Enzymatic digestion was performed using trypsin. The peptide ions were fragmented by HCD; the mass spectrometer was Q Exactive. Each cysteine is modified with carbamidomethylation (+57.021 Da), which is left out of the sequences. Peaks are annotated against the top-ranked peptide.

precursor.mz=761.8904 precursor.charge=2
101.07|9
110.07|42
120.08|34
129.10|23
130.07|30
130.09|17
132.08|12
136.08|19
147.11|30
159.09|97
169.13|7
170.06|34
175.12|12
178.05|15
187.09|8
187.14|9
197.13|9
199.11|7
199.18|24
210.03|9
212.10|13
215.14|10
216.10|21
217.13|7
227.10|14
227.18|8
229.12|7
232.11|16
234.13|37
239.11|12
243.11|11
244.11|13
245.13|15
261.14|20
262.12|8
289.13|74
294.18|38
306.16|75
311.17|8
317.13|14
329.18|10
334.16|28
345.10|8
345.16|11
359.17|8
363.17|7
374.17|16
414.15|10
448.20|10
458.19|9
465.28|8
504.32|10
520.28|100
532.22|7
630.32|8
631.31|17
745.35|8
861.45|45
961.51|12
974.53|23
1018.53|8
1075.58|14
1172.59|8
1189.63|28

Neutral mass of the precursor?
Evaluating 2 × (m/z − 1.00728) gives 1521.766 Da.

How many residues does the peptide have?
The peptide has 12 residues.

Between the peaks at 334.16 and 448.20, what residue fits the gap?
The spacing comes out at 114.04. That corresponds to asparagine (N), residue mass 114.04.

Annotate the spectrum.
y(1) at 147.11; y(2) at 294.18; y(4) at 520.28; y(7) at 861.45; y(8) at 974.53; y(9) at 1075.58; y(10) at 1189.63; b(2) at 334.16; b(3) at 448.20; y(1)-H2O at 129.10; y(1)-NH3 at 130.09; y(5)-H2O at 630.32; y(5)-NH3 at 631.31; y(6)-NH3 at 745.35; y(10)-NH3 at 1172.59; b(4)-NH3 at 532.22; a(2) at 306.16; int(TL-CO) at 187.14; int(TL-H2O) at 197.13; int(PE-CO) at 199.11; int(TL) at 215.14; int(NT) at 216.10; int(PE) at 227.10; int(NQ) at 243.11; int(FN) at 262.12; int(NTL-H2O) at 311.17; int(NTL) at 329.18; int(FNT-H2O) at 345.16; int(FNT) at 363.17; int(PEF) at 374.17; imm(Q) at 101.07; imm(F) at 120.08; imm(W) at 159.09

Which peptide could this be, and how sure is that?
WFNTLVNQPEFK, 0.99

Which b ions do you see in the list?
b2 and b3.